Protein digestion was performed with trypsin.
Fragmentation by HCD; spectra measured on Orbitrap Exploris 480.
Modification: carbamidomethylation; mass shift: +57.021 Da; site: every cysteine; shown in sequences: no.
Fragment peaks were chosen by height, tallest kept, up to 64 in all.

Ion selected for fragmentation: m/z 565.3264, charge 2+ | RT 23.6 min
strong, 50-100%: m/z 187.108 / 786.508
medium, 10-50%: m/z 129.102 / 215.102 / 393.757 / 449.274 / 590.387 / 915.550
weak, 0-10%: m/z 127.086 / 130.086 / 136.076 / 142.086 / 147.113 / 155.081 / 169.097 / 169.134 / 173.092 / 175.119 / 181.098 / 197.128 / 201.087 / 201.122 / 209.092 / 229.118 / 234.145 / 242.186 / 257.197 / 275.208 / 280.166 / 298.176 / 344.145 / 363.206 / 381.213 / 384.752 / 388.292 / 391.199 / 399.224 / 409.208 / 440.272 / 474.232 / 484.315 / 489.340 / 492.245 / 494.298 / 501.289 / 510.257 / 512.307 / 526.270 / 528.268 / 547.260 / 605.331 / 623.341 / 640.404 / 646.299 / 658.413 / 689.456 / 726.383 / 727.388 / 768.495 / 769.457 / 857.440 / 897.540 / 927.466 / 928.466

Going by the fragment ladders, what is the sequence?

For precursor m/z 565.3264 and charge 2+: neutral mass 1128.638 Da.

The y-ion series, read from the C-terminus, with a start of 19.018 (water plus a proton):
y1 147.113: +128.095 = K
y2 275.208: +128.095 = K
y3 388.292: +113.084 = L/I
y4 489.340: +101.048 = T
y5 590.387: +101.047 = T
y6 689.456: +99.069 = V
y7 786.508: +97.052 = P
y8 915.550: +129.042 = E
From: last y ion; to: whole peptide (MH+); difference: 214.10 = a gap that may be D + V (this step gives no order)

b series read N-terminus first; origin at a proton (1.007):
b2 215.102: +214.095 = a gap that may be D + V (this step gives no order)
b3 344.145: +129.043 = E

Partial sequence: <214.095>EPVTTLKK. Each L may be isoleucine.

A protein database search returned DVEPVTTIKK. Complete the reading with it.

214.095 = DV (calculated 214.095)
Whole peptide: calculated 1128.639 Da, measured 1128.638.

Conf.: 99%
Identified fragments:
129.102  y1-H2O
130.086  y1-NH3
147.113  y1
169.134  PV-CO internal
187.108  a2
197.128  PV internal
201.122  VT internal
215.102  b2
229.118  VE internal
242.186  IK internal
257.197  y2-H2O
275.208  y2
280.166  PVT-H2O internal
298.176  PVT internal
344.145  b3
384.752  y7-H2O²⁺
388.292  y3
393.757  y7²⁺
399.224  PVTT internal
449.274  y8-H2O²⁺
489.340  y4
512.307  PVTTI internal
590.387  y5
640.404  PVTTIK internal
689.456  y6
768.495  y7-H2O
786.508  y7
897.540  y8-H2O
915.550  y8